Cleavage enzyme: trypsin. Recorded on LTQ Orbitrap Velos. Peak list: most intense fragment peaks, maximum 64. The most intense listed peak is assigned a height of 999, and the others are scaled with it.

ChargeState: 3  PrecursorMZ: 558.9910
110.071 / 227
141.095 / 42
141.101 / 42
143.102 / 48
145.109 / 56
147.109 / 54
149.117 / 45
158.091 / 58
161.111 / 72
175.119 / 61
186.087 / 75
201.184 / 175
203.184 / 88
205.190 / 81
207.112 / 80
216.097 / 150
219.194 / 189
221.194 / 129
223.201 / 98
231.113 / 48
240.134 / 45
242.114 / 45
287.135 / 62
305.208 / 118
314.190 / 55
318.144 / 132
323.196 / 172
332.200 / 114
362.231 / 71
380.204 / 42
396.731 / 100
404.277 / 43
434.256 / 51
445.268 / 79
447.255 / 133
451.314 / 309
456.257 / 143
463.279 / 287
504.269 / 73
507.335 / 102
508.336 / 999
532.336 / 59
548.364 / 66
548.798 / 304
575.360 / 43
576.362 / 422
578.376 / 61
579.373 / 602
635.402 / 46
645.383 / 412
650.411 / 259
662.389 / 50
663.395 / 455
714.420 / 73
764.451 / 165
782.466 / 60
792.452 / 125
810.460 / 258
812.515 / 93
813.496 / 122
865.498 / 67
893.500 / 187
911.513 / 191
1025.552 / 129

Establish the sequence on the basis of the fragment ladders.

Precursor m/z 558.9910, charge 3+, neutral mass 1673.951 Da.

y ladder, read from the C-terminal end, beginning with water plus a proton (19.018):
y1 451.314: +432.296 = K(+304.21)
y2 548.364: +97.050 = P
y3 663.395: +115.031 = D
y4 810.460: +147.065 = F
y5 911.513: +101.053 = T
Gap between the last y ion and the whole peptide (MH+): 763.45 = a gap that this step does not resolve

Reading from the N-terminal end, the b series starts at a proton (1.007):
b? 764.451: +763.444 = a gap that this step does not resolve
b? 865.498: +101.047 = T

Combined: <gap 763.444>TFDPK(+304.21). These steps give only the mass of each gap.

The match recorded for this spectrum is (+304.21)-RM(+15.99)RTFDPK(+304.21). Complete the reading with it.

763.444: (+304.21)-RM(+15.99)R, 763.443 by calculation
Total: 1673.950 Da calculated, 1673.951 Da from the precursor.

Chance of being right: 0.90
Matched peaks:
intact tag	305.208
y3-H2O++	323.196
y3++	332.200
y4-H2O++	396.731
y5-H2O++	447.255
y1	451.314
y5++	456.257
y2	548.364
y3-H2O	645.383
y3	663.395
b3	764.451
y4-H2O	792.452
y4	810.460
b4	865.498
y5-H2O	893.500
y5	911.513